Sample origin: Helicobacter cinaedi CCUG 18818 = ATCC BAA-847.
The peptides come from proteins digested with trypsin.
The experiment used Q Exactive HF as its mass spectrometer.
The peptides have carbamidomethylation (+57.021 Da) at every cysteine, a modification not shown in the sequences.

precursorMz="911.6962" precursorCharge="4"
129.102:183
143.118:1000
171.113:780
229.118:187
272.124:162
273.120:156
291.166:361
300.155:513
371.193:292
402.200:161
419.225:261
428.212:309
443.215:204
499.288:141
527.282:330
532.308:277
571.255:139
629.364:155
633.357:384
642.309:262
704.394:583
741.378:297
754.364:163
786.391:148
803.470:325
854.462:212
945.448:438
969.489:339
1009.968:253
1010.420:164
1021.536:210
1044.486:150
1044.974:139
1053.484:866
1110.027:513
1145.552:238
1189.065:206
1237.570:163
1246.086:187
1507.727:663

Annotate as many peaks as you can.
291.166: y(3)
419.225: y(4)
532.308: y(5)
633.357: y(6)
704.394: y(7)
803.470: y(8)
1021.536: y(10)
1507.727: y(14)
754.364: y(14) 2+
945.448: y(18) 2+
1009.968: y(19) 2+
1053.484: y(20) 2+
1110.027: y(21) 2+
1145.552: y(22) 2+
1189.065: y(23) 2+
1246.086: y(24) 2+
171.113: b(2)
300.155: b(3)
371.193: b(4)
428.212: b(5)
527.282: b(6)
642.309: b(7)
741.378: b(8)
854.462: b(9)
969.489: b(10)
129.102: y(1)-H2O
402.200: y(4)-NH3
1044.486: y(20)-H2O 2+
1044.974: y(20)-NH3 2+
1237.570: y(24)-NH3 2+
143.118: a(2)
499.288: a(6)
229.118: VE internal
272.124: GVD internal
273.120: ANS internal
443.215: DVLD internal

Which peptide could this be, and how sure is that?
#1 AVEAGVDVLDLANSALSEGTSHPCTQSMVATLQGSK: almost certain